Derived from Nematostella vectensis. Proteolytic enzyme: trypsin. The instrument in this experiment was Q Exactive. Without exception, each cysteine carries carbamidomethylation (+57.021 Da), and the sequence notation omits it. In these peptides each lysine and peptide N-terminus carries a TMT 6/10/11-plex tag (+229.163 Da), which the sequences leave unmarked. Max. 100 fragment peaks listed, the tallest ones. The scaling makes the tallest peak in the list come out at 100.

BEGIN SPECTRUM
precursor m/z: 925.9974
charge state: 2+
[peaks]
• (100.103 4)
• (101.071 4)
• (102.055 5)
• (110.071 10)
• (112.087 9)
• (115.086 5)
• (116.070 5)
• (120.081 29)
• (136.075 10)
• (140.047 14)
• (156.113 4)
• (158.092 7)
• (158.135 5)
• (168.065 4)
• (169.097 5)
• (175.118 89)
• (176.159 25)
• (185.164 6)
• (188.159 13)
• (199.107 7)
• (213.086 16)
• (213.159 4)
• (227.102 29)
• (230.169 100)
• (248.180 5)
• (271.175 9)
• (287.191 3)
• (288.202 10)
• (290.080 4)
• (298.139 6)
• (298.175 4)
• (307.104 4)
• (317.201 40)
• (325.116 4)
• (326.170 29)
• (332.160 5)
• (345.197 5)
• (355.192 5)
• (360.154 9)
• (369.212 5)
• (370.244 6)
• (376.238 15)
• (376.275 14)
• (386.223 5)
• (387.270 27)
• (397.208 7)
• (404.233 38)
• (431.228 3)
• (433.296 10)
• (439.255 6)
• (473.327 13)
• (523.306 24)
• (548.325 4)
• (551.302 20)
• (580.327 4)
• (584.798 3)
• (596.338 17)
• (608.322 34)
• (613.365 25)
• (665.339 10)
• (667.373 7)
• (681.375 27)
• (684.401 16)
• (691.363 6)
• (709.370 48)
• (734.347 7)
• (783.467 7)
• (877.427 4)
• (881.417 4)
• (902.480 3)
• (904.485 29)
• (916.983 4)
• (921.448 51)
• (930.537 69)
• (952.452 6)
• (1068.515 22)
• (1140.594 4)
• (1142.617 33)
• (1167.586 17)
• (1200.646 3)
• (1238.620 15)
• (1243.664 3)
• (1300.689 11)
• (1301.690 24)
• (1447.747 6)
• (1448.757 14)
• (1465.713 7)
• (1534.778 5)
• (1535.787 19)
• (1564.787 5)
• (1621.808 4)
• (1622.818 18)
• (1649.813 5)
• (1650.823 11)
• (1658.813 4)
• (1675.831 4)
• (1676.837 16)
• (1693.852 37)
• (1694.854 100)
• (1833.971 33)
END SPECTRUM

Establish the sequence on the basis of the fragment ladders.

Precursor m/z 925.9974, charge 2+, neutral mass 1849.980 Da.

The y ions, taken from the C-terminus, build up from water plus a proton (19.018):
y1 175.118: +156.100 = R
y2 288.202: +113.084 = L/I
y3 387.270: +99.068 = V
y5 613.365: +226.095 = possibly E + P
y6 684.401: +71.036 = A
y7 783.467: +99.066 = V
y8 930.537: +147.070 = F
y10 1142.617: +212.080 = possibly D + P
y11 1243.664: +101.047 = T
y12 1300.689: +57.025 = G
y13 1447.747: +147.058 = F
y14 1534.778: +87.031 = S
From the last y ion to the whole peptide (MH+): 316.21 = S with the terminal +229.16

The b-ion series, read from the N-terminus, with a start of 1.007 (one proton):
b1 317.201: +316.194 = S with the terminal +229.16
b2 404.233: +87.032 = S
b3 551.302: +147.069 = F
b4 608.322: +57.020 = G
b5 709.370: +101.048 = T
b7 921.448: +212.078 = possibly D + P
b8 1068.515: +147.067 = F
b9 1167.586: +99.071 = V
b10 1238.620: +71.034 = A

Reading, N- to C-terminus: SSFGT<gap 212.078>FVA<gap 226.095>VLR (unresolved stretches are given as masses). Any L could be I.

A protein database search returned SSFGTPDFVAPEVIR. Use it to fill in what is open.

PD weighs 212.080, for the gap of 212.078.
PE weighs 226.095, for the gap of 226.095.
Peptide mass: 1849.978 Da (calculated).

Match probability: 99%
What each peak is: 175.118 is y1, 288.202 is y2, 387.270 is y3, 613.365 is y5, 684.401 is y6, 783.467 is y7, 930.537 is y8, 1142.617 is y10, 1243.664 is y11, 1300.689 is y12, 1447.747 is y13, 1534.778 is y14, 317.201 is b1, 404.233 is b2, 551.302 is b3, 608.322 is b4, 709.370 is b5, 921.448 is b7, 1068.515 is b8, 1167.586 is b9, 1238.620 is b10, 158.092 is y1-NH3, 271.175 is y2-NH3, 370.244 is y3-NH3, 596.338 is y5-NH3, 667.373 is y6-NH3, 386.223 is b2-H2O, 691.363 is b5-H2O, 376.238 is a2, 523.306 is a3, 580.327 is a4, 681.375 is a5, 916.983 is prec-H2O(2+), 169.097 is internal AP, 185.164 is internal VI-CO, 199.107 is internal TP, 213.086 is internal PD, 213.159 is internal VI, 227.102 is internal PE, 298.139 is internal APE, 326.170 is internal PEV, 360.154 is internal PDF, 397.208 is internal VAPE, 439.255 is internal PEVI, 102.055 is imm E, 112.087 is imm R-NH3, 120.081 is imm F, 230.169 is tag ion